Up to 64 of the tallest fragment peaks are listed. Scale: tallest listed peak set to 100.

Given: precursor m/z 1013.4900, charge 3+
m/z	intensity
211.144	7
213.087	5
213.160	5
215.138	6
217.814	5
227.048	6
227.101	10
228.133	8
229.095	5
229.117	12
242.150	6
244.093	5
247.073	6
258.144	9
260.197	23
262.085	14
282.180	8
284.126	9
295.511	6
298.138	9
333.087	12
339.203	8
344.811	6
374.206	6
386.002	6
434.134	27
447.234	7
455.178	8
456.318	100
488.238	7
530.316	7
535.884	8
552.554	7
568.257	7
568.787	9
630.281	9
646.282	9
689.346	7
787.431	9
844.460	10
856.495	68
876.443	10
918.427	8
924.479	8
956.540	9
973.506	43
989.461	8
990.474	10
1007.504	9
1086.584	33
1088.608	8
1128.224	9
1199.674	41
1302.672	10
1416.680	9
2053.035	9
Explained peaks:
211.144  IP internal
213.160  VL internal
228.133  NL internal
229.117  LD internal
260.197  y2+
262.085  b2+
333.087  C(cam)GD internal
434.134  b4+
456.318  y4+
646.282  b6+
844.460  y7+
973.506  y8+
1086.584  y9+
1199.674  y10+
1302.672  y22++
Sequences that fit: {"TC(cam)GDVLDNLKGDC(cam)YQVLIEDC(cam)IPVLK as its M+1 isotope": "40%", "TC(cam)GDVLDN(deam)LKGDC(cam)YQVLIEDC(cam)IPVLK": "25%", "TC(cam)GDVLDNLKGDC(cam)YQ(deam)VLIEDC(cam)IPVLK": "20%"}
Protein match: Spermine synthase (SMS, P52788)
Position in protein: 236-261
Protein's organism: Homo sapiens
Measured neutral mass: 3037.448 Da (M+1 peak)

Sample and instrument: The specimen is from Homo sapiens. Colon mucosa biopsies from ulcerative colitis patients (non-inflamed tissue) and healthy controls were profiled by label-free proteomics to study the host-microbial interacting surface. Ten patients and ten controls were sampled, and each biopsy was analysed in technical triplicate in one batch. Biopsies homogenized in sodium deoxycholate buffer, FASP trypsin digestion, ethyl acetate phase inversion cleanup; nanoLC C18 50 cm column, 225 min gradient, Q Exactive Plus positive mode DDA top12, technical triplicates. Sample conditions: material: colon mucosa biopsy (sigmoid); clinical group: ulcerative colitis (non-inflamed tissue); method: nanoLC C18, Q Exactive Plus, positive DDA, label-free. Peptides were generated by digestion with trypsin. MS2 fragmentation method: HCD.